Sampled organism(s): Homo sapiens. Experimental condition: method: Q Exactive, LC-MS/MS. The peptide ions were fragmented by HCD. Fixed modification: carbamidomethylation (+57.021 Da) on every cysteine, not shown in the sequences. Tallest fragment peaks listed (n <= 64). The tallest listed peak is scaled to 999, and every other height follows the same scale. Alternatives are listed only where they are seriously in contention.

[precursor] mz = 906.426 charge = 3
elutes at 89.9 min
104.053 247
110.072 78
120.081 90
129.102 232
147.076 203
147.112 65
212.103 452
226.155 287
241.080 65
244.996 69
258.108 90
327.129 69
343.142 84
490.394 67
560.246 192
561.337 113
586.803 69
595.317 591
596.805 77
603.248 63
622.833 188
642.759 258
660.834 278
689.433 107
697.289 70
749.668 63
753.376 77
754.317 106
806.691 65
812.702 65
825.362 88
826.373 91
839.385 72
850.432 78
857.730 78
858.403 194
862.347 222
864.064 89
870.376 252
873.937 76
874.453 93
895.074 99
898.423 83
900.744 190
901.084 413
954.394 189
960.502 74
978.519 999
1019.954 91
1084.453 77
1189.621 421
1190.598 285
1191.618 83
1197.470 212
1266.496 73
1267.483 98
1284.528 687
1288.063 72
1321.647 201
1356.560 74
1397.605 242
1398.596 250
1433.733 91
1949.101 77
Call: KPGPPVLSSDPNMLSNEEAGHHFEQ 99%
Modifications: none
Explained intensity: 65%
Cleavages seen: 11 of 24
Taxon: Homo sapiens
Neutral mass: 2716.256 Da
Peak identities: {"M immonium": 104.053, "H immonium": 110.072, "F immonium": 120.081, "y1+": 147.076, "int PN": 212.103, "b2+": 226.155, "y2-H2O+": 258.108, "int DPN": 327.129, "int PNM": 343.142, "y4+": 560.246, "int PGPPVL": 561.337, "b12-NH3++": 586.803, "b12++": 595.317, "y11++": 642.759, "b13++": 660.834, "b7+": 689.433, "y6+": 754.317, "y7+": 825.362, "y15++": 870.376, "prec-NH3+++": 900.744, "prec-NH3+++ M+1": 901.084, "y8+": 954.394, "b10-H2O+": 960.502, "b10+": 978.519, "b12+": 1189.621, "y11-H2O+": 1266.496, "y11-NH3+": 1267.483, "y11+": 1284.528, "y12+": 1397.605, "b14+": 1433.733}